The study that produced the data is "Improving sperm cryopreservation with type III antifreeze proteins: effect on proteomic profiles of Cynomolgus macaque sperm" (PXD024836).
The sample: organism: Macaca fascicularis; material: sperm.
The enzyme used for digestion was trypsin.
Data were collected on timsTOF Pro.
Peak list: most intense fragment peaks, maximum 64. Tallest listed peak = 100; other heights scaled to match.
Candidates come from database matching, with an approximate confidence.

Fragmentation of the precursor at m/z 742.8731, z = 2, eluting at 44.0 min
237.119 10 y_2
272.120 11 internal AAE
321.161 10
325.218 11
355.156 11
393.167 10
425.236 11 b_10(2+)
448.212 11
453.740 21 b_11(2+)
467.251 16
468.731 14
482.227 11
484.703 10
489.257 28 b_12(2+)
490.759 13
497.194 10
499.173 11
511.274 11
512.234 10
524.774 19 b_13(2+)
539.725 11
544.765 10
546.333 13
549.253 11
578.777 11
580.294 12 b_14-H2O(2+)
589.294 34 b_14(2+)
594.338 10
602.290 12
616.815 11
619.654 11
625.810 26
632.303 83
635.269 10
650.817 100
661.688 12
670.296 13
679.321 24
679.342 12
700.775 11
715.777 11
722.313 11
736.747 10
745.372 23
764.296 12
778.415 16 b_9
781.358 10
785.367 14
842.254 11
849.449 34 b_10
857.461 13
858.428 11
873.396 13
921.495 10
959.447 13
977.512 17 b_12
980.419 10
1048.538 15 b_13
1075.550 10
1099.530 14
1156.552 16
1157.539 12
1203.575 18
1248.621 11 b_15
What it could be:
- GATGHLLGAAGAAEAAF [0.75]